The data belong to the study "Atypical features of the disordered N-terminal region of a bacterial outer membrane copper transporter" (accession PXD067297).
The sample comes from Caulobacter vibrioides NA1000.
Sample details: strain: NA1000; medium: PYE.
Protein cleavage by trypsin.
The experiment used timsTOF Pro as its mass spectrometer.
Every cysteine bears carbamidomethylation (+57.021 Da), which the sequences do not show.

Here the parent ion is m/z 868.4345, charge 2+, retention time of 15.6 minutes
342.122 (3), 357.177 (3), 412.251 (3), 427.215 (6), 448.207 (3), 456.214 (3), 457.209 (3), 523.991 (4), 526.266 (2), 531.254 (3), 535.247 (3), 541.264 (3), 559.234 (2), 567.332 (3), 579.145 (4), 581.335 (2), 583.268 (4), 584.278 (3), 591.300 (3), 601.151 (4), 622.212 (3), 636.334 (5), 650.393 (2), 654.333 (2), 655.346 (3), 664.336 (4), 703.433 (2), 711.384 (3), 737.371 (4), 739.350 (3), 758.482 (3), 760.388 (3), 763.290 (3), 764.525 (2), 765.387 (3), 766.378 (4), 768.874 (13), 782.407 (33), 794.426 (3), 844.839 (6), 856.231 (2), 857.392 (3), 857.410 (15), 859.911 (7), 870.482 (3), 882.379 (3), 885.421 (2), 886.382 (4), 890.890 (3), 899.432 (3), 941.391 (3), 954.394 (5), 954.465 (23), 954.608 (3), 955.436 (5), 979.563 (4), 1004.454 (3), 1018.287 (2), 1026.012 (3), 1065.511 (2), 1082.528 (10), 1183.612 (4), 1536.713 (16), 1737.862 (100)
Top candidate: AKPEDIQPPPQSDSAR (prob. 90%)
Modified residues: none; Error: +0.4 ppm; Explained intensity: 36%; Bonds covered: 7 of 15; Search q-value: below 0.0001; Organism: Caulobacter vibrioides; Measured neutral mass: 1734.854 Da
Peak annotations: int. DIQ 357.177, y4 448.207, y5 535.247, b5 541.264, b6-H2O 636.334, b7-NH3 765.387, y14(2+) 768.874, b7 782.407, y8 857.410, parent-NH3(2+) 859.911, y9 954.465, y10-NH3 1065.511, y10 1082.528, b11-H2O 1183.612, y14 1536.713